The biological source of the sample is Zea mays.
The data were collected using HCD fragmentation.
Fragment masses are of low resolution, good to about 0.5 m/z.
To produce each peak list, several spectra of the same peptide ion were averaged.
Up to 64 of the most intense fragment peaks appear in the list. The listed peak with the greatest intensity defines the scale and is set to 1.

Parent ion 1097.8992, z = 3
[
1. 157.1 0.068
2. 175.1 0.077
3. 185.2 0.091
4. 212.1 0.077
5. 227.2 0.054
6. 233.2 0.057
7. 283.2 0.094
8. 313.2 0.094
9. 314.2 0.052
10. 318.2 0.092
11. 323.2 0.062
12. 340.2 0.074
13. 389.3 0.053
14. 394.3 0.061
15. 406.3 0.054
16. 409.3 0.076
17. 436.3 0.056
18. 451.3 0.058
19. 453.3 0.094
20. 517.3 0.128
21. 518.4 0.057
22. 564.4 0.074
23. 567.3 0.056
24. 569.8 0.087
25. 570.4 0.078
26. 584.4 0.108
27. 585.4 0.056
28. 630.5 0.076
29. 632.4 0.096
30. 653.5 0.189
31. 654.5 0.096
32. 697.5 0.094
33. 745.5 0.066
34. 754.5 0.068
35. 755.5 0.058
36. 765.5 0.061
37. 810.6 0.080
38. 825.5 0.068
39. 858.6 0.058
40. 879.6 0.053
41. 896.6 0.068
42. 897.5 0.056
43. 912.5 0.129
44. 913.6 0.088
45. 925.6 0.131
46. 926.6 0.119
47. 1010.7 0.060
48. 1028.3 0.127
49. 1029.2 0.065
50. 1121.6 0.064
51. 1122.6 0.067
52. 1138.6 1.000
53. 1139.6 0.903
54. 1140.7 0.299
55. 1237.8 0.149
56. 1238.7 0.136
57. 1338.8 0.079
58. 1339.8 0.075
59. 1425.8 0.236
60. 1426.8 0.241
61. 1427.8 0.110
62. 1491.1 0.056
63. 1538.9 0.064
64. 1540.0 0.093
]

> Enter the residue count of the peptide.
Length: 31 residues.

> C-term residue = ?
Arginine (R)

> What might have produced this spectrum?
LAQPNAGLMILDPYGAQISTVPESATPFPHR - near certain, 99%

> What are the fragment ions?
y1: 175.1
y3: 409.3
y5: 653.5
y6: 754.5
y7: 825.5
y8: 912.5
y10: 1138.6
y10 2+: 569.8
y12: 1338.8
y13: 1425.8
y14: 1538.9
b2: 185.2
b3: 313.2
b8: 765.5
b9: 896.6
b11: 1122.6
y10-NH3: 1121.6
b9-NH3: 879.6
y19 2+ or b20 2+: 1028.3
b12 or y11: 1237.8
y5 M+1: 654.5
y8 M+1: 913.6
y10 M+1: 1139.6
y12 M+1: 1339.8
y13 M+1: 1426.8